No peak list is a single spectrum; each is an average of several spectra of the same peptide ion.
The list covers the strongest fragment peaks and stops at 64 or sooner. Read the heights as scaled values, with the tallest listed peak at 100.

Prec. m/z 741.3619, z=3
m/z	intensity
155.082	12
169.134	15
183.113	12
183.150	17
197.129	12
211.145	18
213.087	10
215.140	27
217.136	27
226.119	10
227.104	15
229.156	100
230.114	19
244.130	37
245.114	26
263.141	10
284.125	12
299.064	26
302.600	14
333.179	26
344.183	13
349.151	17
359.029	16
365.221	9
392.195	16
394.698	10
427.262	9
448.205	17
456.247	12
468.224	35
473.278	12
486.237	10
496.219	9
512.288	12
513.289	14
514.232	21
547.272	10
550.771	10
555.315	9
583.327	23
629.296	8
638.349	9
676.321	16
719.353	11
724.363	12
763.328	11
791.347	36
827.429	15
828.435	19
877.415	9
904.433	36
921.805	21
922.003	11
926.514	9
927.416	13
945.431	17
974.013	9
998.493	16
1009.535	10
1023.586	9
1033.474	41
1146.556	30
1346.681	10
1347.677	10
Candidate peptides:
1) DLGGGTFDISIIEIDEVDGEK (0.99)
Modifications: none
Elemental formula: C96H152N22O38
Monoisotopic mass: 2221.0638 Da
Share of listed intensity explained: 23%
Bond coverage: 10 of 20
Stretches of unproven order: D1-D8, S10-I11, G19-K21
Fragment ions: 333.179 y3; 448.205 y4; 547.272 y5; 676.321 y6; 763.328 b8; 791.347 y7; 904.433 y8; 945.431 b10-H2O; 1033.474 y9; 1146.556 y10; 1346.681 y12; 1347.677 y12 13C

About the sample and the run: Source organism: Escherichia coli. How were the ions fragmented? By HCD.